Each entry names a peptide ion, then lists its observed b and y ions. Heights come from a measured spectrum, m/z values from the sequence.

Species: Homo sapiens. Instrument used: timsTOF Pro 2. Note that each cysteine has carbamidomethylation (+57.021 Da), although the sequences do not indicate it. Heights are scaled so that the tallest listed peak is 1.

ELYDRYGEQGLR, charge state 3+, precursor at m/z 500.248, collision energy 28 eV
```
345.224;0.444 [y3],
473.283;0.073 [y4],
489.759;0.344 [y8^2],
547.273;0.454 [y9^2],
628.805;1.000 [y10^2],
659.347;0.533 [y6],
677.325;0.613 [b5]
```

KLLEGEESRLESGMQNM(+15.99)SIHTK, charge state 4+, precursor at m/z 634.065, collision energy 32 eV
```
248.160;0.686 [y2],
385.219;0.498 [y3],
578.322;0.214 [b10^2],
585.336;1.000 [y5],
686.359;0.389 [b12^2],
714.870;0.764 [b13^2],
780.390;0.542 [b14^2],
844.420;0.725 [b15^2],
846.414;0.424 [y7],
901.441;0.528 [b16^2],
1025.470;0.310 [y18^2],
1089.991;0.218 [y19^2]
```

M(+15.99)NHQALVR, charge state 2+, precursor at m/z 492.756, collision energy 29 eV
```
387.271;0.305 [y3],
458.309;0.190 [y4],
527.203;0.267 [b4],
586.367;0.543 [y5],
711.324;0.238 [b6],
723.426;1.000 [y6],
837.469;0.193 [y7]
```